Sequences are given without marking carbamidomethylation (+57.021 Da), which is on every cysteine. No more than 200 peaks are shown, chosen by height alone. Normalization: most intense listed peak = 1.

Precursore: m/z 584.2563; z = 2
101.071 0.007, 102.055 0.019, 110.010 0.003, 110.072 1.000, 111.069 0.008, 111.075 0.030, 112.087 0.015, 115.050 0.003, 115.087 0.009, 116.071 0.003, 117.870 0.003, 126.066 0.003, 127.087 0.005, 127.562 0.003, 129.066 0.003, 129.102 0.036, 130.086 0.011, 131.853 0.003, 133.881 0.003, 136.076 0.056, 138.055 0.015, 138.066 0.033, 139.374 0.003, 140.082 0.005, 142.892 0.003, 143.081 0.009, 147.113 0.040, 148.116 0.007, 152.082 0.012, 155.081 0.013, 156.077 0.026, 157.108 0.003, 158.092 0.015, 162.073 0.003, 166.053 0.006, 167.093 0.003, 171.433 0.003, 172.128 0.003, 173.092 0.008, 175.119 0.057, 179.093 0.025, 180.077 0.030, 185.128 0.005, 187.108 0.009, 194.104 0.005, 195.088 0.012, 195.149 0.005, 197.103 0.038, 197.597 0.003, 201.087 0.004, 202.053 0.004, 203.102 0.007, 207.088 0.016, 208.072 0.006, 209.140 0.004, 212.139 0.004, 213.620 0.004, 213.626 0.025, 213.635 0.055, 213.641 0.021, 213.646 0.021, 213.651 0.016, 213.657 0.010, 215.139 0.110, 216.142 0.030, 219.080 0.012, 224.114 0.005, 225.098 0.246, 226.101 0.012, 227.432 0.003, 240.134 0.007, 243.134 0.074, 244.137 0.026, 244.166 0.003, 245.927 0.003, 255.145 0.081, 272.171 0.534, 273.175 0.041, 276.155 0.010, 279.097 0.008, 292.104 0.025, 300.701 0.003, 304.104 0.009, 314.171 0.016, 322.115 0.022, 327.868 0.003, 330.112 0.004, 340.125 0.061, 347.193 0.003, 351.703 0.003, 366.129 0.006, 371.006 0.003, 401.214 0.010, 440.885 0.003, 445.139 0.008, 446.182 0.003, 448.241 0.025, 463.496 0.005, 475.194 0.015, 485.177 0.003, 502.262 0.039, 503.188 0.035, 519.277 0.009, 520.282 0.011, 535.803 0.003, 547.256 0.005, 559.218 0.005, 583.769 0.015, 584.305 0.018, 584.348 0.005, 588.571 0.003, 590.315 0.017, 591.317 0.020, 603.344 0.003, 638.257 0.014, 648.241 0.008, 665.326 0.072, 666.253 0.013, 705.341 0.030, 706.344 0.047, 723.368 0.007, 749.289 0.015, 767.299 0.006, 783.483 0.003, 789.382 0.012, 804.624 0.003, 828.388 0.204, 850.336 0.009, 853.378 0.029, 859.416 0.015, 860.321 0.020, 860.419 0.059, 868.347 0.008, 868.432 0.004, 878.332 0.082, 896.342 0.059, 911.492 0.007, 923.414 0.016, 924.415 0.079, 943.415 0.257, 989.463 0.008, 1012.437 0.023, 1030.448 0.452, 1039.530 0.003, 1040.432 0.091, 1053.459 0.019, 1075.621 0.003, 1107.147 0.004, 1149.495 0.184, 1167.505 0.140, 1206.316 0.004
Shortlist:
1. HSDYYTEPR (99%)
Modifications: none
Molecular formula: C51H70N14O18
Calculated monoisotopic mass: 1166.4993 Da
Share of listed intensity explained: 68%
Backbone bonds with an ion: 8 of 8
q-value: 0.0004
Residues whose order the peaks leave open: none
Peaks accounted for: 110.072 -> Imm-H; 272.171 -> y2; 1030.448 -> y8; 943.415 -> y7; 225.098 -> b2; 828.388 -> y6; 1167.505 -> p; 878.332 -> b7-H2O; 255.145 -> y2-NH3; 665.326 -> y5; 340.125 -> b3; 896.342 -> b7; 175.119 -> y1; 136.076 -> Imm-Y; 273.175 -> y2 13C; 502.262 -> y4; 197.103 -> a2; 503.188 -> b4; 111.075 -> Imm-H 13C; 1012.437 -> y8-H2O; 322.115 -> b3-H2O; 102.055 -> Imm-E; 207.088 -> b2-H2O; 475.194 -> a4; 749.289 -> b6-H2O; 158.092 -> y1-NH3; 112.087 -> Imm-R-NH3; 638.257 -> a5; 666.253 -> b5; 226.101 -> b2 13C; 401.214 -> y3; 868.347 -> a7; 279.097 -> int. DY; 648.241 -> b5-H2O; 366.129 -> int. SDY; 767.299 -> b6; 485.177 -> b4-H2O; 157.108 -> y1-H2O

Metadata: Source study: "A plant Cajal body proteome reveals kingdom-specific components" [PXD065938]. The sample was taken from Nicotiana benthamiana. Experimental condition: material: leaf; extract: streptavidin-enriched biotinylated proteins; treatment: biotin labelling; method: Q Exactive HF, top7; pooled peak list. Enzyme: trypsin. Where isotope peaks gave a fragment's charge, it was converted to its singly charged m/z.